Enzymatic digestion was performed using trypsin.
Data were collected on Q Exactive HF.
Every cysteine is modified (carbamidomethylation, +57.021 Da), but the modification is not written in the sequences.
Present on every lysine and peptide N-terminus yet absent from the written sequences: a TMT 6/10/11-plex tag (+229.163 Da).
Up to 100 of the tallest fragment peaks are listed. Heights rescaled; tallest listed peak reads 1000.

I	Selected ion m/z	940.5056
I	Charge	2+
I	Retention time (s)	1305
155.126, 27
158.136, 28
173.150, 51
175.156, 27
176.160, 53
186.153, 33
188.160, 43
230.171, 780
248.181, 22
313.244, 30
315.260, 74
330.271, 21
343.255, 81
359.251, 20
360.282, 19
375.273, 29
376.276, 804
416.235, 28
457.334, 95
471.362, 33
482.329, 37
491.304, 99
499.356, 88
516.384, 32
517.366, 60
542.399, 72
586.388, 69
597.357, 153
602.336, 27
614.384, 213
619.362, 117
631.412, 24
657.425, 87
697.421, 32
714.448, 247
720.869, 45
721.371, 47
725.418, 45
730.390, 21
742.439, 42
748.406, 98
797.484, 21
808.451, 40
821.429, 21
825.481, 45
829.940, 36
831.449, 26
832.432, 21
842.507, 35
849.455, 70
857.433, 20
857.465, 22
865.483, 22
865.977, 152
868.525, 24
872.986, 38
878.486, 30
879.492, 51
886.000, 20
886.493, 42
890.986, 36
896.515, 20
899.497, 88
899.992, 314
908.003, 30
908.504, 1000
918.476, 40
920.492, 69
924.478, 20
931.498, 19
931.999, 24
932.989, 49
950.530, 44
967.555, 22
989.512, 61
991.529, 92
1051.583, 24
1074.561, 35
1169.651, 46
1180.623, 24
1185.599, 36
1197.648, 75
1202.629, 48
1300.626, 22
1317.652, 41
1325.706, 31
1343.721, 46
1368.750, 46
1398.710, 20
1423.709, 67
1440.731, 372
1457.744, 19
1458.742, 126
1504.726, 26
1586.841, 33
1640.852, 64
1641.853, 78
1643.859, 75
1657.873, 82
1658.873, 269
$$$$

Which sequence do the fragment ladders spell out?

Precursor (2+) at m/z 940.5056: neutral mass 1878.997 Da.

Here is the y series, read from the C-terminus and starting from water plus a proton (19.018):
y1 376.276: +357.258 = K(+229.16)
y2 491.304: +115.028 = D
y3 619.362: +128.058 = Q
y4 748.406: +129.044 = E
y5 849.455: +101.049 = T
y6 920.492: +71.037 = A
y7 991.529: +71.037 = A
Difference between MH+ and the last y ion: 888.47 = residues left unassigned

b series, read from the N-terminus, starting from a proton (1.007):
b1 343.255: +342.248 = L/I with the terminal +229.16
b2 499.356: +156.101 = R
b3 614.384: +115.028 = D
b4 742.439: +128.055 = Q
b ion 1504.726: +762.287 = residues left unassigned
Going from the last b ion to the whole peptide (MH+ minus water): 357.27 = K(+229.16)

Between the cleavages of b 742.439 and y 991.529, by the precursor mass: 147.04 = M(+15.99)

The sequence assigned to this spectrum is IRDQM[Oxidation]AATEQDK, and its computed mass is 1878.988 Da. Note that the steps do not separate L from I.

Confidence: almost certain, 99%
Assigned peaks:
230.17 intact tag
315.26 a1
343.26 b1
359.25 y1-NH3
376.28 y1
471.36 a2
482.33 b2-NH3
491.30 y2
499.36 b2
586.39 a3
597.36 b3-NH3
602.34 y3-NH3
614.38 b3
619.36 y3
714.45 a4
725.42 b4-NH3
730.39 y4-H2O
742.44 b4
748.41 y4
825.48 b5-CH4SO
831.45 y5-H2O
832.43 y5-NH3
849.46 y5
896.52 b6-CH4SO
908.50 precursor-CH4SO²⁺
920.49 y6
931.50 precursor-H2O²⁺
932.00 precursor-H2O²⁺ isotope
967.56 b7-CH4SO
991.53 y7
1074.56 y8-CH4SO
1197.65 b9-CH4SO
1202.63 y9-CH4SO
1317.65 y10-CH4SO
1325.71 b10-CH4SO
1440.73 b11-CH4SO
1504.73 b11